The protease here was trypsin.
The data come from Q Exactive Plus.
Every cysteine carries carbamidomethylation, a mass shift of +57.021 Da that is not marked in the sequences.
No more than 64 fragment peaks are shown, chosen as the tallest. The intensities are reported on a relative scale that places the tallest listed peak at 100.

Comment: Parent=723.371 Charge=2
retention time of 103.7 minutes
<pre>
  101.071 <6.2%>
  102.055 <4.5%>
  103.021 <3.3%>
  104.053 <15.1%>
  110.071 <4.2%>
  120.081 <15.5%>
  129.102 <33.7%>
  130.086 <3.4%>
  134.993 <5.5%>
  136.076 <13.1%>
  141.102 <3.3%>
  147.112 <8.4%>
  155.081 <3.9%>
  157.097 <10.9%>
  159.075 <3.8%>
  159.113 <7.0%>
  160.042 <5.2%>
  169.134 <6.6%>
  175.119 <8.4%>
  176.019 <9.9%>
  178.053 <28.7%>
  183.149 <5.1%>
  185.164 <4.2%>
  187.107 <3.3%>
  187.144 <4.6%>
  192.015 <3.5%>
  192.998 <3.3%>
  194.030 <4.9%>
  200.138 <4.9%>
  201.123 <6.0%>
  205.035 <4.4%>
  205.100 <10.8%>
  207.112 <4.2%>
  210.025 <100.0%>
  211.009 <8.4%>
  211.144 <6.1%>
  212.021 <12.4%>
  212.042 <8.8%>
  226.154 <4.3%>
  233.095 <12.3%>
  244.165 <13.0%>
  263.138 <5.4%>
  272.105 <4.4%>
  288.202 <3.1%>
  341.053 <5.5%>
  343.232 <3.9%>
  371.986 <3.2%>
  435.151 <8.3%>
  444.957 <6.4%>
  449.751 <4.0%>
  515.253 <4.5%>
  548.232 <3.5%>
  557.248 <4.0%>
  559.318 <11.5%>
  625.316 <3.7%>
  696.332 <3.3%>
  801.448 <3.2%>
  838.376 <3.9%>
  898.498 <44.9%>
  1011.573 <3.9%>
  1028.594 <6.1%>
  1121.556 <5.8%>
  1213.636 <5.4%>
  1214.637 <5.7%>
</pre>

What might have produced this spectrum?
TMSDLPLEPSLSR
Reliability: almost certain
Close rivals: none

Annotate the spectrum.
[(175.119, "y1"), (559.318, "y5"), (801.448, "y7"), (898.498, "y8"), (449.751, "y8 2+"), (1011.573, "y9"), (1213.636, "y11"), (233.095, "b2"), (435.151, "b4"), (548.232, "b5"), (205.100, "a2"), (102.055, "imm. E"), (104.053, "imm. M"), (1214.637, "y11 13C")]

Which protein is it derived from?
Probable pre-mRNA-splicing factor ATP-dependent RNA helicase DEAH4 (At1g27900, Q93Y16), residues 422 to 434 (shared; other genes: 1).

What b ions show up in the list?
b2, b4 and b5.